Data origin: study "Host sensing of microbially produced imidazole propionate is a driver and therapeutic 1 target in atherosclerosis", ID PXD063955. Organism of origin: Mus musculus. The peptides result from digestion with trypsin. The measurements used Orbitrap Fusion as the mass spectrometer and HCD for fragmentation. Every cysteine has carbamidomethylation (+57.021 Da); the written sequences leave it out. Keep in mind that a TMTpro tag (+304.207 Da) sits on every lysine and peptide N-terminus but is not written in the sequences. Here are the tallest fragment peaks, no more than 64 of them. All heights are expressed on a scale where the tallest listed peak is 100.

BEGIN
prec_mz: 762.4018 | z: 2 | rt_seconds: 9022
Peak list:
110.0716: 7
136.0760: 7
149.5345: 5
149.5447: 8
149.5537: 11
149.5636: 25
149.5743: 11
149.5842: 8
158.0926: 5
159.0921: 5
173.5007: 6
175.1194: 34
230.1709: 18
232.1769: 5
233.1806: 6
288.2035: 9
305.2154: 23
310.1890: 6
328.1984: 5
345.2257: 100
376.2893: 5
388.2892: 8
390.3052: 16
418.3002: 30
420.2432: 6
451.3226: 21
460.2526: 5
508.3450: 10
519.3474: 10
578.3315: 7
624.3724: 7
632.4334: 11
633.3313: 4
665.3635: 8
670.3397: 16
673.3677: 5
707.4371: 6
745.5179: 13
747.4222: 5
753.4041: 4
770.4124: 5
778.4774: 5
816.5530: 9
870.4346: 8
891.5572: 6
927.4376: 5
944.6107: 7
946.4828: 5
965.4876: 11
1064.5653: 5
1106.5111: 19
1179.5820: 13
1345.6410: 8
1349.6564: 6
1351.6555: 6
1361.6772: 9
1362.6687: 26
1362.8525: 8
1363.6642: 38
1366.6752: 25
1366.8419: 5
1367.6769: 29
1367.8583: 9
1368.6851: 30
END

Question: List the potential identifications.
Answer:
1) ICSWNVDGLR [secure]

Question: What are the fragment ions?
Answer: 175.12 = y1 | 288.20 = y2 | 345.23 = y3 | 460.25 = y4 | 673.37 = y6 | 946.48 = y8 | 1106.51 = y9 | 418.30 = b1 | 578.33 = b2 | 665.36 = b3 | 965.49 = b5 | 1064.57 = b6 | 1179.58 = b7 | 158.09 = y1-17 | 328.20 = y3-17 | 390.31 = a1 | 753.40 = precursor-18(2+) | 159.09 = Imm-W | 305.22 = intact tag

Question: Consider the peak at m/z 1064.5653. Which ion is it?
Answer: The ion b6 accounts for m/z 1064.5653: the first 6 residues (ICSWNV), charge 1+.

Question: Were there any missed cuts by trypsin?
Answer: No.

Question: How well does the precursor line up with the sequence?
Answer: Calc. m/z 762.4016, error +0.2 ppm.

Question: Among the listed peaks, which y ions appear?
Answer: y1, y2, y3, y4, y6, y8 and y9.